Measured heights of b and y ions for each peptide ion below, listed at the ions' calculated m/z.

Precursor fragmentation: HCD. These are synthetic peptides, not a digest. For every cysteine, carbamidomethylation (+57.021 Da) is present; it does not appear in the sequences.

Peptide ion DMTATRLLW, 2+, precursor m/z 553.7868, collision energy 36
860.4988	100 [y7]
759.4512	63 [y6]
205.0972	44 [y1]
688.4141	44 [y5]
247.0747	29 [b2]
676.3083	22 [b6]
789.3923	18 [b7]
902.4764	16 [b8]
318.1812	9 [y2]
587.3664	9 [y4]
348.1224	8 [b3]
338.6578	3 [b6(2+)]
395.1998	2 [b7(2+)]

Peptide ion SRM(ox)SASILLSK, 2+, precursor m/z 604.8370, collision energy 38
749.3610	100 [b7]
234.1448	99 [y2]
862.4451	67 [b8]
147.1128	45 [y1]
636.2770	45 [b6]
347.2289	29 [y3]
975.5292	10 [b9]
460.3130	9 [y4]
244.1404	5 [b2]
375.1842	5 [b7(2+)]
549.2449	5 [b5]
318.6421	4 [b6(2+)]
731.4662	4 [y7]
1062.5612	4 [b10]
431.7262	3 [b8(2+)]
478.2079	2 [b4]

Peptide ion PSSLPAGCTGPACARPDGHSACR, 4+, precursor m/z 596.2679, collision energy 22
666.6211	100 [y19(3+)]
727.8224	58 [y13(2+)]
756.3331	42 [y14(2+)]
806.8570	28 [y15(2+)]
385.2082	27 [b4]
485.5507	22 [y13(3+)]
344.1532	15 [y6(2+)]
504.5579	15 [y14(3+)]
538.2404	14 [y15(3+)]
610.5911	8 [y17(3+)]
848.3825	7 [b17(2+)]
553.2980	6 [b6]
591.5840	6 [y16(3+)]
610.3195	6 [b7]
770.3502	6 [b8]
272.1241	5 [b3]
643.7775	5 [y11(2+)]
679.2960	5 [y12(2+)]
928.4193	5 [b10]
185.0921	4 [b2]
563.7621	4 [y10(2+)]
630.2776	4 [y5]
630.6176	4 [b19(3+)]
915.3831	4 [y17(2+)]
634.2701	3 [y18(3+)]
704.3158	3 [y20(3+)]
733.3265	3 [y21(3+)]
762.3371	3 [y22(3+)]
482.2609	2 [b5]
493.2188	2 [y4]
871.3978	2 [b9]
886.8723	2 [y16(2+)]
999.4280	2 [y19(2+)]
687.2991	1 [y6]
950.9016	1 [y18(2+)]

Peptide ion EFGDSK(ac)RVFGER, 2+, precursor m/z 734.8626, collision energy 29
510.7829	100 [y8(2+)]
670.3413	54 [y11(2+)]
175.1190	20 [y1]
1294.6062	13 [b11]
607.3198	10 [y5]
508.2514	8 [y4]
361.1830	7 [y3]
596.8071	5 [y10(2+)]
277.1183	4 [b2]
467.2669	4 [y7(2+)]
862.4053	4 [b7]
1108.5422	4 [b9]
568.2964	3 [y9(2+)]
1339.6753	1 [y11]

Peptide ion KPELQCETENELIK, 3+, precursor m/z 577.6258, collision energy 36
596.3402	100 [b5]
846.4567	93 [y7]
468.2816	66 [b4]
745.4091	62 [y6]
616.3665	56 [y5]
147.1128	51 [y1]
260.1969	44 [y2]
226.1550	40 [b2]
756.3709	37 [b6]
373.2809	30 [y3]
355.1976	29 [b3]
975.4993	20 [y8]
502.3235	18 [y4]
885.4135	18 [b7]
298.6738	14 [b5(2+)]
1135.5299	8 [y9]
378.6891	6 [b6(2+)]
493.7342	4 [b8(2+)]
986.4612	4 [b8]
1115.5038	4 [b9]
1229.5466	2 [b10]
1358.5892	2 [b11]
423.7320	1 [y7(2+)]
679.7983	1 [b11(2+)]

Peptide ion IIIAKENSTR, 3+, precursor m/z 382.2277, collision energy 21
459.7538	100 [y8(2+)]
516.2958	28 [y9(2+)]
403.2118	20 [y7(2+)]
367.6932	13 [y6(2+)]
227.1754	12 [b2]
606.2842	8 [y5]
734.3792	6 [y6]
805.4163	5 [y7]
477.2416	3 [y4]

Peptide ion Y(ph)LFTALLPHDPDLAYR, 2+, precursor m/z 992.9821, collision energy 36
734.3832	100 [y6]
1083.5217	61 [y9]
522.3035	32 [y4]
357.1210	19 [b2]
1196.6058	10 [y10]
542.2645	9 [y9(2+)]
849.4101	9 [y7]
676.2742	7 [b5]
175.1190	6 [y1]
605.2371	6 [b4]
1309.6899	6 [y11]
493.7382	5 [y8(2+)]
504.1894	5 [b3]
986.4690	4 [y8]
409.2194	3 [y3]
789.3583	3 [b6]
1380.7271	3 [y12]
338.1823	2 [y2]
1481.7747	2 [y13]

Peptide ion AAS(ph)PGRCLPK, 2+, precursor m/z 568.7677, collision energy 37
244.1656	100 [y2]
414.2314	78 [y7(2+)]
827.4556	71 [y7]
147.1128	25 [y1]
730.4028	13 [y6]
143.0815	10 [b2]
310.0799	6 [b3]
780.2858	6 [b7]
673.3814	4 [y5]
893.3699	4 [b8]
357.2496	3 [y3]
517.2803	3 [y4]

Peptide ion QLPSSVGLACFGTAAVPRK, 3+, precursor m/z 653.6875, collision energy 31
859.4564	100 [y17(2+)]
799.4785	32 [y8]
400.2667	29 [y3]
674.3637	26 [y13(2+)]
242.1499	25 [b2]
641.4093	19 [y6]
570.3722	18 [y5]
767.4139	16 [y15(2+)]
946.5469	16 [y9]
1106.5775	16 [y10]
1177.6146	16 [y11]
810.9299	14 [y16(2+)]
1347.7202	12 [y13]
499.3351	11 [y4]
589.3110	10 [y11(2+)]
723.8979	10 [y14(2+)]
742.4570	10 [y7]
147.1128	9 [y1]
553.7924	8 [y10(2+)]
612.3351	7 [b6]
371.7321	4 [y7(2+)]
473.7771	4 [y9(2+)]
321.2083	3 [y6(2+)]
339.2027	3 [b3]
645.8530	3 [y12(2+)]
1290.6987	3 [y12]
669.3566	2 [b7]
782.4407	2 [b8]
853.4778	2 [b9]
906.9749	2 [b18(2+)]
1013.5084	2 [b10]
1318.6460	2 [b13]
1446.7886	2 [y14]
303.2139	1 [y2]
915.9984	1 [y18(2+)]

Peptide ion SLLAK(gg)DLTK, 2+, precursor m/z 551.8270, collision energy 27
902.5306	100 [y7]
789.4465	92 [y6]
451.7689	73 [y7(2+)]
201.1234	60 [b2]
718.4094	35 [y5]
314.2074	21 [b3]
476.2715	12 [y4]
248.1605	9 [y2]
147.1128	7 [y1]
508.3109	7 [y8(2+)]
361.2445	5 [y3]
385.2445	5 [b4]
627.3824	4 [b5]
956.5411	4 [b8]
395.2269	3 [y6(2+)]
855.4935	3 [b7]
742.4094	2 [b6]

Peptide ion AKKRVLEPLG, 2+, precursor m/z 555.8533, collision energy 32
825.5305	100 [b7]
461.7953	79 [b8(2+)]
286.1761	49 [y3]
518.3373	45 [b9(2+)]
413.2689	19 [b7(2+)]
911.5673	18 [y8]
696.4879	15 [b6]
189.1234	9 [y2]
783.4723	5 [y7]
200.1394	4 [b2]
348.7476	4 [b6(2+)]
484.3354	3 [b4]
415.2187	2 [y4]
520.3348	2 [y9(2+)]

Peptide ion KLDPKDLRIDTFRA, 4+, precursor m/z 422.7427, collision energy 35
496.2878	100 [y8(2+)]
617.8488	82 [y10(2+)]
553.8013	73 [y9(2+)]
444.5858	56 [y11(3+)]
357.2133	43 [b3]
494.2722	14 [y4]
722.3832	5 [y6]
242.1863	3 [b2]
246.1561	2 [y2]
393.2245	2 [y3]
439.7458	2 [y7(2+)]
666.3751	2 [y11(2+)]

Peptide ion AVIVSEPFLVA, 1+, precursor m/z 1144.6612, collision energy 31
284.1969	100 [b3]
546.3286	66 [y5]
383.2653	37 [b4]
171.1128	16 [b2]
599.3399	13 [b6]
470.2973	12 [b5]
843.4611	12 [b8]
302.2074	10 [y3]
696.3926	5 [b7]